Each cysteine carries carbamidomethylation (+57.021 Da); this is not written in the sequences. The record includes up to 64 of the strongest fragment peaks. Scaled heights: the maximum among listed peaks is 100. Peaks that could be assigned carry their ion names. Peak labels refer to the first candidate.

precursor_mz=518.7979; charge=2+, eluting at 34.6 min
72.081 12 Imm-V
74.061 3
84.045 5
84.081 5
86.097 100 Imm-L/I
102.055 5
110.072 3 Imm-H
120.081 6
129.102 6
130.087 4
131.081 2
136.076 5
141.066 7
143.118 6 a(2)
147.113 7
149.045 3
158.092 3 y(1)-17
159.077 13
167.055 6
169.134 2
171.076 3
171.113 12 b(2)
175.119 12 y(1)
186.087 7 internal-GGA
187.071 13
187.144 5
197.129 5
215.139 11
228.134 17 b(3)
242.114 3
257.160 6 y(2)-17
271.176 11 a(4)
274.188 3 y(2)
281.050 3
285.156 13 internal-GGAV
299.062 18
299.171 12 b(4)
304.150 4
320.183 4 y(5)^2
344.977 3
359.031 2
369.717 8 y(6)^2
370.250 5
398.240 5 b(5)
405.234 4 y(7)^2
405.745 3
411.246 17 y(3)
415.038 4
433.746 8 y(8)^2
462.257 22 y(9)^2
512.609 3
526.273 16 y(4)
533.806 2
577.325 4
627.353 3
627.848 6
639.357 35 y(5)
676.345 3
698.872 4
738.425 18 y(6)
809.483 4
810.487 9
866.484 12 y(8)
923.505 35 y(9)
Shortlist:
1) IGGAVIDHVR	confident, 99%
Mods: none; Molecular formula: C45H77N15O13; Explained intensity: 67%; Bonds covered: 9 of 9; Stretches of unproven order: none

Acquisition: Origin (species): Methylocystis hydrogenophila. The sample: strain: SC2; material: cells. Peptides were produced with trypsin as the protease. The mass spectrometer used for acquisition was Q Exactive.